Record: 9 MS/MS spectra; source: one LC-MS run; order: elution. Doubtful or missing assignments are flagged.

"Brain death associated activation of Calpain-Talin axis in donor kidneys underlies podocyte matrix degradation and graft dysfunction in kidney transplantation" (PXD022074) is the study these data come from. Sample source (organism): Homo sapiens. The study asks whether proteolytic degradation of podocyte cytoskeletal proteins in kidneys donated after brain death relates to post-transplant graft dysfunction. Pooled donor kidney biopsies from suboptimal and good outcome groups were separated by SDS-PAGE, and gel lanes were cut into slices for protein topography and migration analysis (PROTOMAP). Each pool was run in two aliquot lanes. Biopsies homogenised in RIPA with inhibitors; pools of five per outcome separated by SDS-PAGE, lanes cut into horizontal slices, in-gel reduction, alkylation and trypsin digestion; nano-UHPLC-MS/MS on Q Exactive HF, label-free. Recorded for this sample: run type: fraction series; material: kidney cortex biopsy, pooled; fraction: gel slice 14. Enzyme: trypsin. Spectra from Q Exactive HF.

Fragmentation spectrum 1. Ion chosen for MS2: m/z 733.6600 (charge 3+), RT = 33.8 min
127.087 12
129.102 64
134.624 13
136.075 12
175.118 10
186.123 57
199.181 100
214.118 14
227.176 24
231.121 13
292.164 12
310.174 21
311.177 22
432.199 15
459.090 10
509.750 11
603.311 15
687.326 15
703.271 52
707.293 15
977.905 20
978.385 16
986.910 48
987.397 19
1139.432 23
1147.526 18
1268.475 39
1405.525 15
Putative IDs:
- LIEFYKHESC[+57.0215]GQC[+71.0371]TPC[+57.0215]R (40%)
Measured neutral mass: 2197.958 Da
Fragment ions: 136.075 is imm Y; 175.118 is y1; 199.181 is a2; 227.176 is b2; 292.164 is internal-YK; 432.199 is y3; 703.271 is y11 2+; 707.293 is y5; 977.905 is y15-H2O 2+; 978.385 is y15-NH3 2+; 986.910 is y15 2+; 1139.432 is y9; 1268.475 is y10; 1405.525 is y11

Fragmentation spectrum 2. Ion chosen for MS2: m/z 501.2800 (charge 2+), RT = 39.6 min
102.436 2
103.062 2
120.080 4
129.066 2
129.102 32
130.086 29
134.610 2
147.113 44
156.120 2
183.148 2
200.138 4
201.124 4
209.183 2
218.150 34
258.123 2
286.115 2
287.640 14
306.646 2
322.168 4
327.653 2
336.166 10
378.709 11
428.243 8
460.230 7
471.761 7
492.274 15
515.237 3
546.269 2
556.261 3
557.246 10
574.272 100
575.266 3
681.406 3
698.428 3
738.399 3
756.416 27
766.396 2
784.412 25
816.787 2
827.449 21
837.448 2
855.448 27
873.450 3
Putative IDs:
- [+42.0106]-NFRNPLAK (90%)
Modifications: acetylation on the N-terminus
Molecular formula: C45H72N14O12
Precursor mass error: +0.0 ppm
Source protein: Alpha-enolase (ENO1, P06733)
Measured neutral mass: 1000.545 Da
Fragment ions: 120.080 is imm F; 129.066 is a1; 129.102 is y1-H2O; 130.086 is y1-NH3; 147.113 is y1; 200.138 is y2-H2O; 201.124 is y2-NH3; 218.150 is y2; 286.115 is b2-H2O; 287.640 is b4 2+; 327.653 is b5-NH3 2+; 336.166 is b5 2+; 460.230 is b3; 492.274 is prec-H2O 2+; 556.261 is b4-H2O; 557.246 is b4-NH3; 574.272 is b4; 681.406 is y6-NH3; 698.428 is y6; 756.416 is a6; 766.396 is b6-H2O; 784.412 is b6; 827.449 is a7; 855.448 is b7

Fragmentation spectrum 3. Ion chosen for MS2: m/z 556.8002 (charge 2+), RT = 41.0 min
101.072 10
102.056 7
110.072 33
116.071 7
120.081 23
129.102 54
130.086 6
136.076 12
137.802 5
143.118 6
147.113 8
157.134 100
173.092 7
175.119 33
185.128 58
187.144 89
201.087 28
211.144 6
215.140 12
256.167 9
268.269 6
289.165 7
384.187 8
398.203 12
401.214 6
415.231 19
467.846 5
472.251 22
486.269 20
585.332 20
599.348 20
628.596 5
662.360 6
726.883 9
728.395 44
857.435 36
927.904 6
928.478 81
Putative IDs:
- AIAEELAPE[+14.0157]R (75%)
- AIAEE[+14.0157]LAPER (10%)
Measured neutral mass: 1111.586 Da
Fragment ions (top candidate): 102.056 is imm E; 157.134 is a2; 173.092 is internal-AE-CO; 175.119 is y1; 185.128 is b2; 201.087 is internal-AE; 256.167 is b3; 398.203 is y3-NH3; 415.231 is y3; 486.269 is y4; 599.348 is y5; 728.395 is y6; 857.435 is y7; 928.478 is y8

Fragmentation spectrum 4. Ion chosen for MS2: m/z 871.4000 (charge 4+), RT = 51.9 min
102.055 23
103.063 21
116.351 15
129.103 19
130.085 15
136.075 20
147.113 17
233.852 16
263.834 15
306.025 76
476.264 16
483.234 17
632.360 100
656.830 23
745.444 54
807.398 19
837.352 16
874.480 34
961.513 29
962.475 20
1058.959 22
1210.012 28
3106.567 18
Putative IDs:
- LAWGRDENEKIWDEDEESTDTSEIGVETVK at M+2 (85%)
Modifications: none
Molecular formula: C148H226N38O59
Source protein: Armadillo repeat-containing X-linked protein 1 (ARMCX1, Q9P291)
Measured neutral mass: 3481.571 Da (M+2 peak)
Fragment ions: 102.055 is imm E; 129.103 is y1-H2O; 130.085 is y1-NH3; 147.113 is y1; 476.264 is y4; 632.360 is y6; 656.830 is b11 2+; 745.444 is y7; 807.398 is b13 2+; 874.480 is y8; 961.513 is y9; 1210.012 is b20 2+

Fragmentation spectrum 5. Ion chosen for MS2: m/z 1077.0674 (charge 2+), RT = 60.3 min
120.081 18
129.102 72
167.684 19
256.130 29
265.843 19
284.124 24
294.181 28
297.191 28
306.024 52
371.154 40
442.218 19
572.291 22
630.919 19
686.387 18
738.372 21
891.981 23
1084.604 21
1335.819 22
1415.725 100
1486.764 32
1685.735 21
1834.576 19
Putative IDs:
- [+26.0157]-TQDPAKAPNTPDILEIEFK (35%)
Measured neutral mass: 2152.120 Da
Fragment ions: 120.081 is imm F; 129.102 is y1-H2O; 256.130 is b2; 284.124 is internal-DPA; 294.181 is y2; 297.191 is internal-PAK; 371.154 is b3; 738.372 is b7; 891.981 is y16 2+; 1415.725 is y12; 1486.764 is y13

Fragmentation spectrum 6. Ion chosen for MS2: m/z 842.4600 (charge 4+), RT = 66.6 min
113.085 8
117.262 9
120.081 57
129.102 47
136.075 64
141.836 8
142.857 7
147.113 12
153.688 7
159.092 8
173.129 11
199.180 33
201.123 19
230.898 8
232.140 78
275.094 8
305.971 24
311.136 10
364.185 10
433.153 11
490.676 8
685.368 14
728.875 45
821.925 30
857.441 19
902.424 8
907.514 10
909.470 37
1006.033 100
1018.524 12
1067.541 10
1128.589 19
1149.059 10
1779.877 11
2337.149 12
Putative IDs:
- LIKEPTSLMDILPTVASVSGGSLPQDRVIDGR at M+2 (60%)
Measured neutral mass: 3365.811 Da (M+2 peak)
Fragment ions: 173.129 is internal-SL-CO; 199.180 is a2; 201.123 is internal-SL; 232.140 is y2; 685.368 is y13 2+; 728.875 is y14 2+; 821.925 is y16 2+; 857.441 is y17 2+; 1006.033 is y20 2+; 1128.589 is b10

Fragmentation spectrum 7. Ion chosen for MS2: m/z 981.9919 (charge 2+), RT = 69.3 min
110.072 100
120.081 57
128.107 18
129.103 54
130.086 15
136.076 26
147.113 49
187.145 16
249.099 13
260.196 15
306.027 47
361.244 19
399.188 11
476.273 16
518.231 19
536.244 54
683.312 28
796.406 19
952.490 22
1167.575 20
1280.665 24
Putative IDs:
- [+42.0106]-LNEHFLNTTDFLDTIK (90%)
Modifications: acetylation on the N-terminus
Molecular formula: C89H135N21O29
Precursor mass error: -2.1 ppm
Source protein: Isocitrate dehydrogenase [NADP], mitochondrial (IDH2, P48735)
Measured neutral mass: 1961.969 Da
Fragment ions: 110.072 is imm H; 120.081 is imm F; 128.107 is a1; 129.103 is y1-H2O; 130.086 is y1-NH3; 147.113 is y1; 260.196 is y2; 361.244 is y3; 399.188 is b3; 476.273 is y4; 518.231 is b4-H2O; 536.244 is b4; 683.312 is b5; 796.406 is b6; 952.490 is y8; 1167.575 is y10; 1280.665 is y11

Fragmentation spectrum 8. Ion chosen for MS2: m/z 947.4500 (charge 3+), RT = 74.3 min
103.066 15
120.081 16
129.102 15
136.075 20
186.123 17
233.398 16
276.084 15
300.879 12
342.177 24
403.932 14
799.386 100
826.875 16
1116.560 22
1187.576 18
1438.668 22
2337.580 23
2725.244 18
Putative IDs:
- STDFDRTLMSAEANLAGLFPPNGMQR at M+1 (40%)
- STDFDRTLMSAEAN[+0.9840]LAGLFPPNGMQR (15%)
Measured neutral mass: 2839.328 Da (M+1 peak)
Fragment ions (top candidate): 120.081 is imm F; 799.386 is y7; 826.875 is b15 2+; 1116.560 is y10; 1187.576 is y11

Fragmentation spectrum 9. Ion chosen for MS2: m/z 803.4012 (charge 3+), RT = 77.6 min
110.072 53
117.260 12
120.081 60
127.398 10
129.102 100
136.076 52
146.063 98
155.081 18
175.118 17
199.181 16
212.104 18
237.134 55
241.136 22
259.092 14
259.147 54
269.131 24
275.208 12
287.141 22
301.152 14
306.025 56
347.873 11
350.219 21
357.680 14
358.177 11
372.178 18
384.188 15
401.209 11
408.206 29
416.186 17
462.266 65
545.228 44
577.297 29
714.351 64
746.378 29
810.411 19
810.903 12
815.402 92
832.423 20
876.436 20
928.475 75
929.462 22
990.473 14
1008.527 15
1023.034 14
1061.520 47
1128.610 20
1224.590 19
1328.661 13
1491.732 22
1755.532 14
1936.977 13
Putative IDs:
- [+26.0157]-M[+15.9949]LEEIMKYEASILTHDSSIR (80%)
Measured neutral mass: 2407.182 Da
Fragment ions: 110.072 is imm H; 136.076 is imm Y; 146.063 is a1; 175.118 is y1; 259.092 is internal-EE; 259.147 is a2; 269.131 is b2-H2O; 287.141 is b2; 357.680 is y6 2+; 372.178 is internal-LEE; 408.206 is y7 2+; 416.186 is b3; 462.266 is y4; 545.228 is b4; 577.297 is y5; 714.351 is y6; 746.378 is y13 2+; 810.411 is y14 2+; 815.402 is y7; 928.475 is y8; 1061.520 is y18 2+; 1128.610 is y10; 1328.661 is y12; 1491.732 is y13